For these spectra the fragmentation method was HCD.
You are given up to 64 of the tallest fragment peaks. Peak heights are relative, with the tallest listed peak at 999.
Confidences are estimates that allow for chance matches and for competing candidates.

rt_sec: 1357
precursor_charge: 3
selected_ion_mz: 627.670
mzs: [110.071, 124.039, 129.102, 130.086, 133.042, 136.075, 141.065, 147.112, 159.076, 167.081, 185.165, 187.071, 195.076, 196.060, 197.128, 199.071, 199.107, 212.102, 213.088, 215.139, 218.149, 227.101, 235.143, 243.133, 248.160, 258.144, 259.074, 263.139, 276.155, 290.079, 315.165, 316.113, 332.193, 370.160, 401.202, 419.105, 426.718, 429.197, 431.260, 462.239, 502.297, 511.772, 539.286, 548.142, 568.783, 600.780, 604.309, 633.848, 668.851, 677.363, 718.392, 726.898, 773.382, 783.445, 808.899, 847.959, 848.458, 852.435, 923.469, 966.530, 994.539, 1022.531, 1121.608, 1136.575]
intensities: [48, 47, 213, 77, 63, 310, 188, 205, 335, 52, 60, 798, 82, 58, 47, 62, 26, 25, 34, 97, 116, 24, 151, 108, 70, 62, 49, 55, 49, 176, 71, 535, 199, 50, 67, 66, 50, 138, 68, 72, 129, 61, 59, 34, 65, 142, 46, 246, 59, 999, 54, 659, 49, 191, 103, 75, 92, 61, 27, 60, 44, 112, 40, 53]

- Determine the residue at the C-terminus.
  The residue is lysine (K).

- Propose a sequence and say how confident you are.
  GEELVSGRSPGPNVAVNAK
Confidence in the match: high

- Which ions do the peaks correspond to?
  129.102: y1-18
130.086: y1-17
147.112: y1
159.076: a2
187.071: b2
212.102: int(PN)
215.139: int(EL-28)
218.149: y2
243.133: int(EL)
315.165: y3-17
316.113: b3
332.193: y3
401.202: a4
429.197: b4
431.260: y4
502.297: y5
633.848: y13(2+)
668.851: y14-17(2+)
677.363: y14(2+)
726.898: y15(2+)
783.445: y16(2+)
847.959: y17(2+)
848.458: y17(2+) iso1
966.530: y10

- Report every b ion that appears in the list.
  b2, b3 and b4.

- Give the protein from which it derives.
  Basement membrane-specific heparan sulfate proteoglycan core protein (HSPG2, P98160), residues 4311 to 4329.